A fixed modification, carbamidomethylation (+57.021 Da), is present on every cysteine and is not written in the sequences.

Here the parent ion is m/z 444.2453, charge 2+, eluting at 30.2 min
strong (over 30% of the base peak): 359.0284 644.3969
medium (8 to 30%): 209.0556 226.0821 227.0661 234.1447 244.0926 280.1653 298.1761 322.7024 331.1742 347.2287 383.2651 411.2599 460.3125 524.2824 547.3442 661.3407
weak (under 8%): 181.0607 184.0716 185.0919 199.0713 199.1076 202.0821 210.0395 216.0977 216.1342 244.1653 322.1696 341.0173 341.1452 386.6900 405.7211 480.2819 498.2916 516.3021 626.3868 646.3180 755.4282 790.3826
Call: DQPSLLSK
Est. probability: 99%
Modified residues: none | Molecular formula: C38H66N10O14 | Calculated mass: 886.4760 Da | Precursor error: +0.1 ppm | Explained intensity: 69% | Bond coverage: 5 of 7 | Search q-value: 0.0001 | Taxon: Chaetomium thermophilum
Ions assigned:
* 185.0919 = int PS
* 216.0977 = a2
* 216.1342 = y2-H2O
* 226.0821 = b2-H2O
* 227.0661 = b2-NH3
* 234.1447 = y2
* 244.0926 = b2
* 280.1653 = int PSL-H2O
* 298.1761 = int PSL
* 322.7024 = y6++
* 341.1452 = b3
* 347.2287 = y3
* 411.2599 = int PSLL
* 460.3125 = y4
* 498.2916 = int PSLLS
* 547.3442 = y5
* 626.3868 = y6-H2O
* 644.3969 = y6
* 755.4282 = y7-NH3

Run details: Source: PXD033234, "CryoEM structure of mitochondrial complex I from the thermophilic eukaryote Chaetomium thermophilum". Sample origin: Thermochaetoides thermophila. Conditions of this sample: material: purified mitochondrial complex I. enzyme=trypsin. Instrument: Orbitrap Fusion Lumos, HCD.